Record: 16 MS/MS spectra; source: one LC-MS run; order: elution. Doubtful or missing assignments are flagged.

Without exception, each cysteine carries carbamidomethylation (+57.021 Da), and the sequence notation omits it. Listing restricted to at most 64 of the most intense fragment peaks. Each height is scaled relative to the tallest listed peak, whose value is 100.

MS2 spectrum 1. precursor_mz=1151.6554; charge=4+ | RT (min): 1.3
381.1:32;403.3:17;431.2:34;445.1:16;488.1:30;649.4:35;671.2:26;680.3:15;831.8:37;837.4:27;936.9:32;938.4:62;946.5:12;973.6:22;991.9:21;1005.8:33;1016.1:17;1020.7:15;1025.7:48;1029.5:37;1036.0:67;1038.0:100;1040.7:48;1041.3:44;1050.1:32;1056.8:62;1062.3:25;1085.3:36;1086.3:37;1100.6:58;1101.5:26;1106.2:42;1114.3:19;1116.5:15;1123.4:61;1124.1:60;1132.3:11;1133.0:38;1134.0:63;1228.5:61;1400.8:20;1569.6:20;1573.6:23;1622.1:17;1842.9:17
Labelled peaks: nothing assigned
Possible sequences: none found
Measured neutral mass: 4602.592 Da

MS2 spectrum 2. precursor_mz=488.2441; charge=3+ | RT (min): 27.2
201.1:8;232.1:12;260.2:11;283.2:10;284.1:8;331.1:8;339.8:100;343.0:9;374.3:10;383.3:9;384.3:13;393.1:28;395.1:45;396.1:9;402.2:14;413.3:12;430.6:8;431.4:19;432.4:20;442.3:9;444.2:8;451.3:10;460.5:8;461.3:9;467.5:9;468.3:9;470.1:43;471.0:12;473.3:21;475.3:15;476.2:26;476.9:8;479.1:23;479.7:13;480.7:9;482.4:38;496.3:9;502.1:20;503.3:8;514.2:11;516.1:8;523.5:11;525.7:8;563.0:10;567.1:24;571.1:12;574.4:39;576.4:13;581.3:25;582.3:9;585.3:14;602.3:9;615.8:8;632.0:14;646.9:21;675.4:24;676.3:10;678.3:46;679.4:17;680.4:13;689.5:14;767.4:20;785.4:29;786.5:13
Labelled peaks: y2 at 232.1 | y3 at 395.1 | y4 at 581.3 | y5 at 678.3 | y5²⁺ at 339.8 | y6²⁺ at 383.3 | y8²⁺ at 475.3 | b3 at 413.3 | b4 at 514.2 | b7 at 785.4 | b4-H2O at 496.3 | y9²⁺ or b9-H2O²⁺ at 525.7 | precursor-H2O³⁺ at 482.4 | y3 M+1 at 396.1 | y4 M+1 at 582.3 | y5 M+1 at 679.4 | b7 M+1 at 786.5
Possible sequences:
  KFHTPSSPWYGR 0.85
Modified residues: none | Mass error: -3.3 ppm | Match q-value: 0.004 | Source protein: Large ribosomal subunit protein uL4 (rplD, U1F7X2) | Measured neutral mass: 1461.710 Da

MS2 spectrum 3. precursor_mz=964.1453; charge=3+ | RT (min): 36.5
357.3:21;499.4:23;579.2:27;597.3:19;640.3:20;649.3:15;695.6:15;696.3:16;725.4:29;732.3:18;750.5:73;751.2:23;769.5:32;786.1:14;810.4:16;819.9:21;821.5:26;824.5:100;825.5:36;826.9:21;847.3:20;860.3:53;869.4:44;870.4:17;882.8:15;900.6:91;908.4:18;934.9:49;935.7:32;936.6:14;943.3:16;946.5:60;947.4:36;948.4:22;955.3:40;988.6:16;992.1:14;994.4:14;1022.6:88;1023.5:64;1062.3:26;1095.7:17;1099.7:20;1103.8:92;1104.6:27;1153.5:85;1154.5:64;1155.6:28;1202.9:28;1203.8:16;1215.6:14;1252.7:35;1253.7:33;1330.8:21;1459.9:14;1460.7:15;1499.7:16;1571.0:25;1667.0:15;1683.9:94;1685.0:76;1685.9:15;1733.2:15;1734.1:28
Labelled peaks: nothing assigned
Possible sequences: unassigned
Measured neutral mass: 2889.414 Da

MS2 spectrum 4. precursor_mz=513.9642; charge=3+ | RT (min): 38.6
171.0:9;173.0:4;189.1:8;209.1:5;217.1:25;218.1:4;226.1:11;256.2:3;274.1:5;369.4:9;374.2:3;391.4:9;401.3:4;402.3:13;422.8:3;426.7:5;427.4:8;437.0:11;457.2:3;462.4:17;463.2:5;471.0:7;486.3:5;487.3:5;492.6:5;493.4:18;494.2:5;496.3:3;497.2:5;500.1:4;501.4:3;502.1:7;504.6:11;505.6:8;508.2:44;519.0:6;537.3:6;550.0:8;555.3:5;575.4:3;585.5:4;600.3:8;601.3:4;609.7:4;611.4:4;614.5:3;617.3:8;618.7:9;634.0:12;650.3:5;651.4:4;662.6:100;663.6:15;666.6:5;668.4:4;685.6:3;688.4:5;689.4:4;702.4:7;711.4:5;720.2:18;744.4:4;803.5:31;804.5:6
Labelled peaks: y4 at 402.3 | y7 at 744.4 | y8²⁺ at 437.0 | y9²⁺ at 493.4 | y10²⁺ at 550.0 | y11²⁺ at 585.5 | y12²⁺ at 634.0 | y13²⁺ at 662.6 | y14²⁺ at 720.2 | b2 at 217.1 | b3 at 274.1 | b6 at 555.3 | b7 at 668.4 | b6-H2O at 537.3 | a2 at 189.1 | precursor-H2O³⁺ at 508.2
Possible sequences:
  TDGPALIKENVALAK 0.99
Modified residues: none | Mass error: +2.6 ppm | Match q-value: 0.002 | Source protein: Integral membrane protein (H641_05006, U1GFD7) | Measured neutral mass: 1538.871 Da

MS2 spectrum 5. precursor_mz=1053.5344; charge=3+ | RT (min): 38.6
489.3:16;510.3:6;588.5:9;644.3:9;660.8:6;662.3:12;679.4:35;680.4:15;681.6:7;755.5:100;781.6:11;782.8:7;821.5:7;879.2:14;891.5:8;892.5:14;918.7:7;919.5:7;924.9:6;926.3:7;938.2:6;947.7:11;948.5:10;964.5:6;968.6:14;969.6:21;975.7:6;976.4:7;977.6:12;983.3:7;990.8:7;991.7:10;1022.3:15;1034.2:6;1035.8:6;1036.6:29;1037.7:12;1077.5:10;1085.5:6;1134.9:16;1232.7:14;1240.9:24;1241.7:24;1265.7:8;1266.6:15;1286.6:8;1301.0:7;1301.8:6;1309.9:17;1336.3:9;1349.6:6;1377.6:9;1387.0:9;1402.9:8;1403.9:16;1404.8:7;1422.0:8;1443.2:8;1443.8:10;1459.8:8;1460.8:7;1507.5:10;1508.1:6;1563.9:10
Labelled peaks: nothing assigned
Possible sequences: none found
Measured neutral mass: 3157.581 Da

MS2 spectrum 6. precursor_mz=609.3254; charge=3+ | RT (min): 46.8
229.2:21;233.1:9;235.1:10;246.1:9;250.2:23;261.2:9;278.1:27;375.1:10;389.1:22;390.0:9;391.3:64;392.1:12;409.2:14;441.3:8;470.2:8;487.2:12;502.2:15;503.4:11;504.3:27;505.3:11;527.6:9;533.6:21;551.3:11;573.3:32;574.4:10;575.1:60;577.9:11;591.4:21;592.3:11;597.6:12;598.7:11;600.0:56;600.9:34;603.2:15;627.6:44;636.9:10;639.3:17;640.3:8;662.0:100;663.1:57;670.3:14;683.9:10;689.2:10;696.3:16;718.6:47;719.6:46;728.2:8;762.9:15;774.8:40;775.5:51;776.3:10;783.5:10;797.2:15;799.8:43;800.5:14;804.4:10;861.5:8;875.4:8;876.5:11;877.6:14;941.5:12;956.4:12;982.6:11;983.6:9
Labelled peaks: y12²⁺ at 627.6 | y15²⁺ at 799.8 | b2 at 229.2 | b3 at 389.1 | b4 at 502.2 | b5 at 573.3 | b9²⁺ at 470.2 | b12-H2O²⁺ at 575.1 | b5 M+1 at 574.4
Possible sequences:
  VECLAGLPVGAVEEARR 0.85
Modified residues: only the fixed ones | Mass error: +1.5 ppm | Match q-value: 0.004 | Source protein: phosphoserine phosphatase (L860_06370, A0A9X5R127) | Measured neutral mass: 1824.954 Da

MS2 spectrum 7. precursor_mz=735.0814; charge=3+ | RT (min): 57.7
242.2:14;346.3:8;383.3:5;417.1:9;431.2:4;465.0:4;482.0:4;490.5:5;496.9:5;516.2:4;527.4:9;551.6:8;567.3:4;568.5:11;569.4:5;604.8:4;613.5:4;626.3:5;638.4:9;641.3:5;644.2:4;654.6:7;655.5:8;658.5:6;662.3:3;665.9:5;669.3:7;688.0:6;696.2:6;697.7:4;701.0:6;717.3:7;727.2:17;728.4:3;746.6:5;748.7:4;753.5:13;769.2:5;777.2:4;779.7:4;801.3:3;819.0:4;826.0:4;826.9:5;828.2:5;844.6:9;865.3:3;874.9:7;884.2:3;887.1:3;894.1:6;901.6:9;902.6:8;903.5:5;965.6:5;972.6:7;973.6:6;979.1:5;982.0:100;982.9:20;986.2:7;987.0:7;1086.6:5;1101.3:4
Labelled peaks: y5 at 567.3 | y6 at 638.4 | y15²⁺ at 826.0 | y18²⁺ at 982.0 | b2 at 242.2 | b13²⁺ at 727.2 | b15²⁺ at 819.0 | b18²⁺ at 965.6 | a7 at 753.5
Possible sequences:
  LKPVDVEEPFALNLAGHVVR 0.75
Measured neutral mass: 2202.222 Da

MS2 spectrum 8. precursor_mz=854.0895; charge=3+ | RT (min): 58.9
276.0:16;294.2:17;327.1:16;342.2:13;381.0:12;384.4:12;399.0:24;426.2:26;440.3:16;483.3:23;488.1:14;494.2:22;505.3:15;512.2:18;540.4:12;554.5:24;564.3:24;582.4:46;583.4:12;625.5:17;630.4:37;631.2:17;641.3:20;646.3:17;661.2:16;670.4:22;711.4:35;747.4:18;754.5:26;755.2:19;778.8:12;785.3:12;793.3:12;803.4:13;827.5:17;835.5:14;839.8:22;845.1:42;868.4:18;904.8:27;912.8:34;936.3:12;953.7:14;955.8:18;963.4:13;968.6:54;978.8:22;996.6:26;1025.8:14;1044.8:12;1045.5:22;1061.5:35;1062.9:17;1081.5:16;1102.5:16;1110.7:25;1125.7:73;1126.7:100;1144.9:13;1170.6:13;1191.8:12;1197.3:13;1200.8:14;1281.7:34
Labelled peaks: nothing assigned
Possible sequences: none found
Measured neutral mass: 2559.247 Da

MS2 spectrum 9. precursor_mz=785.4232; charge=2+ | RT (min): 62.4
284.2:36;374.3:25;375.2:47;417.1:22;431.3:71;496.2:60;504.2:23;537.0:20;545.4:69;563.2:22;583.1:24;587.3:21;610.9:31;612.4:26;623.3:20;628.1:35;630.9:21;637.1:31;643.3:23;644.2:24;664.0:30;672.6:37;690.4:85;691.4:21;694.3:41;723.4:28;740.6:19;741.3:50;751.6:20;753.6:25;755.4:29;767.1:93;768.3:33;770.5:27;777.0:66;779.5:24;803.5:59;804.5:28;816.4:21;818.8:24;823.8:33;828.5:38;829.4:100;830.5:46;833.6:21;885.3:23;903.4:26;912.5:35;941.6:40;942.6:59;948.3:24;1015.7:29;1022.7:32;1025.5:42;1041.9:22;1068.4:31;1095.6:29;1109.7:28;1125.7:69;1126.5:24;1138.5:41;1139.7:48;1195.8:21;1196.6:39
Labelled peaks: y3 at 375.2 | y5 at 545.4 | y9 at 1022.7 | y10 at 1109.7 | y11 at 1196.6 | y12²⁺ at 672.6 | b3 at 374.3 | b8 at 912.5 | b9 at 1025.5 | b11 at 1195.8
Possible sequences:
  ILFSSSNYLGLAER 0.65
Measured neutral mass: 1568.832 Da

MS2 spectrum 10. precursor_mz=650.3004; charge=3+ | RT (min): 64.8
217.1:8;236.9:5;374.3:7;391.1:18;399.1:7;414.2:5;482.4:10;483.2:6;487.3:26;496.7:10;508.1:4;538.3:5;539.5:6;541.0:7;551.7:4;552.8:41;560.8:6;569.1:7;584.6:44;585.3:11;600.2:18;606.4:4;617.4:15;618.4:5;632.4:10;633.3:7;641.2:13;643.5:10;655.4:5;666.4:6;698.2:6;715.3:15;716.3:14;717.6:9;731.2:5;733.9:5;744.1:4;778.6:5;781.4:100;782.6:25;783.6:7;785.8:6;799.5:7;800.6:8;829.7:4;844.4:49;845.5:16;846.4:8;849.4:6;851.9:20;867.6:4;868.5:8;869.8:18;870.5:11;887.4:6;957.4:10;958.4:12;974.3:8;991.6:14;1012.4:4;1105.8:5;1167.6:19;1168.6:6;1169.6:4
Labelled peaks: nothing assigned
Possible sequences: unknown
Measured neutral mass: 1947.879 Da

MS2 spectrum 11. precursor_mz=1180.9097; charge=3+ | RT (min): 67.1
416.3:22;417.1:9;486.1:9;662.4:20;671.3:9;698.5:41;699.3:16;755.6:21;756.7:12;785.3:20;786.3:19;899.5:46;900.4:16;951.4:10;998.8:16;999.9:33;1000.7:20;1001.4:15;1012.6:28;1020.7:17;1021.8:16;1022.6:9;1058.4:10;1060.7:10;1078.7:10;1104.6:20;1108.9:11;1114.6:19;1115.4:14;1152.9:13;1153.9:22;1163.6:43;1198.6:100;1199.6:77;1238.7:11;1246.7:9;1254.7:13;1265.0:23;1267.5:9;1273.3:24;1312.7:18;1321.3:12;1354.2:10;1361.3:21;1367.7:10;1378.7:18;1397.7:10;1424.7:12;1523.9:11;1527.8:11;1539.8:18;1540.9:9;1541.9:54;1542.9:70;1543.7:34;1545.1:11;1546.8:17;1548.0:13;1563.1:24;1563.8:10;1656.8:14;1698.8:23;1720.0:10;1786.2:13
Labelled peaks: nothing assigned
Possible sequences: unassigned
Measured neutral mass: 3539.707 Da

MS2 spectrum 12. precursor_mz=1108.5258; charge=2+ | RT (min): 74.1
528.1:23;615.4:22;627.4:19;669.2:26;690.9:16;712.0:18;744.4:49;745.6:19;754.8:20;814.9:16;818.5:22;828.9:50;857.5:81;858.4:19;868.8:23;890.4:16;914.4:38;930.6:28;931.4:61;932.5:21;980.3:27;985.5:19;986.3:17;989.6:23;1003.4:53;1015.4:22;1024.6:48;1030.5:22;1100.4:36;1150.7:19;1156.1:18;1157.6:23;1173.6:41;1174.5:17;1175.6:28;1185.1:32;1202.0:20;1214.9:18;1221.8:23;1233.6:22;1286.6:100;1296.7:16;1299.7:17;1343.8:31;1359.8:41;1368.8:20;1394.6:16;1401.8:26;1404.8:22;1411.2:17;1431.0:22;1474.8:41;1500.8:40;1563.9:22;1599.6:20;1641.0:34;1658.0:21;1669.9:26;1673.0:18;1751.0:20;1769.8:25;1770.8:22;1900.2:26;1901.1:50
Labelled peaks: nothing assigned
Possible sequences: no peptide assigned
Measured neutral mass: 2215.037 Da

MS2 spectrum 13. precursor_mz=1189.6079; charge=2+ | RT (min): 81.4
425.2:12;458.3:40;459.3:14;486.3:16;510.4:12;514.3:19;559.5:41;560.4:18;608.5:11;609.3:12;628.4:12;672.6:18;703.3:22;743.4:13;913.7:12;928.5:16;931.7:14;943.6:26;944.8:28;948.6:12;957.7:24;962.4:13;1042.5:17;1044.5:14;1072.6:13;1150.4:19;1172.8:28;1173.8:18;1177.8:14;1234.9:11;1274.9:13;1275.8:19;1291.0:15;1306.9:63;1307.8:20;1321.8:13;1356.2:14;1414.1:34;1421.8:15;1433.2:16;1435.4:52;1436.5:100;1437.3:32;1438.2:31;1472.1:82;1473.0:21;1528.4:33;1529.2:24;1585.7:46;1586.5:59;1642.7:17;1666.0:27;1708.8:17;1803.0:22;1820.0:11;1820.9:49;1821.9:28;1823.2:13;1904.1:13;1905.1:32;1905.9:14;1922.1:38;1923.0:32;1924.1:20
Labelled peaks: y4 at 458.3 | y5 at 559.5 | y6 at 672.6 | y11 at 1172.8 | b16 at 1820.0 | b5-H2O at 510.4 | b16-NH3 at 1803.0 | b17-NH3 at 1904.1 | y4 M+1 at 459.3 | y5 M+1 at 560.4 | y11 M+1 at 1173.8
Possible sequences:
  DLSVLWDEFTTDNGLLTPTLK 0.45
Measured neutral mass: 2377.201 Da

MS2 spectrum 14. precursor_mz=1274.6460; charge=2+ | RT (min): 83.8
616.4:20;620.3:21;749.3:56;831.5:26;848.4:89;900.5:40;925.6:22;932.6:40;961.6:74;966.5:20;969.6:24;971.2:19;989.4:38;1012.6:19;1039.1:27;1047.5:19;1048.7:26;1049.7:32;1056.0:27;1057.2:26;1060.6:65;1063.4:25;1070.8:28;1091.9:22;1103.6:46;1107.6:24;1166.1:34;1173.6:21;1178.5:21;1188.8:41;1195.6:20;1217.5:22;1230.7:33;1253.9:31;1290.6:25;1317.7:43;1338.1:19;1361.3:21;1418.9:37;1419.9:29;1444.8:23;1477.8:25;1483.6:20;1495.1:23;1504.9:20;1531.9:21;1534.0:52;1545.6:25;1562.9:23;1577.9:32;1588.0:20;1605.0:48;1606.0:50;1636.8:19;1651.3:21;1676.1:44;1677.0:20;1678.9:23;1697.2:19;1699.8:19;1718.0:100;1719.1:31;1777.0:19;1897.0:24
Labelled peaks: nothing assigned
Possible sequences: no reliable match
Measured neutral mass: 2547.277 Da

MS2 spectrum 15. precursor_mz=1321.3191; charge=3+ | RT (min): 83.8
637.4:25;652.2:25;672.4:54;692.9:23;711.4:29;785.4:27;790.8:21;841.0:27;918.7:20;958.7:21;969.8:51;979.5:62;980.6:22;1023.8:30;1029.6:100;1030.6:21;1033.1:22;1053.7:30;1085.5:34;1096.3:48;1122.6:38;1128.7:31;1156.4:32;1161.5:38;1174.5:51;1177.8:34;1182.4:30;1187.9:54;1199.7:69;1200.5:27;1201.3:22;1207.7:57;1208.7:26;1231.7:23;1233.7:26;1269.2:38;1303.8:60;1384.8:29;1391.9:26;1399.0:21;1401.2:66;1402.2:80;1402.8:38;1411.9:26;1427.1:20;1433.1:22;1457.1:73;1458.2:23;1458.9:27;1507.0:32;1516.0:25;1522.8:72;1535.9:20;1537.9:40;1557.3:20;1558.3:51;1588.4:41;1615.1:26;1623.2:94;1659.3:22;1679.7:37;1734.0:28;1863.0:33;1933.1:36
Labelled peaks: nothing assigned
Possible sequences: no peptide assigned
Measured neutral mass: 3960.935 Da

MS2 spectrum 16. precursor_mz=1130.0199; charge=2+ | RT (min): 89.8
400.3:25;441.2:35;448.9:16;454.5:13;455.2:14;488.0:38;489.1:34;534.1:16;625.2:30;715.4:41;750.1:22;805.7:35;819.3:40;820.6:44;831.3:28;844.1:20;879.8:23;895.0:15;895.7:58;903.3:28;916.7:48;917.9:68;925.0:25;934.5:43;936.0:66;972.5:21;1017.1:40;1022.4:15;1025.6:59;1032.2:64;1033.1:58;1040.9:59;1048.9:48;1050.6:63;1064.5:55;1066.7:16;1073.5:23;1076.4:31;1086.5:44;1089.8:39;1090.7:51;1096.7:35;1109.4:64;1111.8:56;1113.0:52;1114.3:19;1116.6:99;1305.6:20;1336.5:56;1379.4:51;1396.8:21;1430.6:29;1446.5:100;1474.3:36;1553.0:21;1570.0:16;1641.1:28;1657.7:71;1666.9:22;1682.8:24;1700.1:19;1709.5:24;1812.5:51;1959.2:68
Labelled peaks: nothing assigned
Possible sequences: no confident match
Measured neutral mass: 2258.025 Da

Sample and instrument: The sample originates from Cutibacterium granulosum DSM 20700. The protease used was trypsin. The instrument was Orbitrap Fusion Lumos, and the fragmentation method was CID. Expect fragment mass errors of up to 0.5 m/z.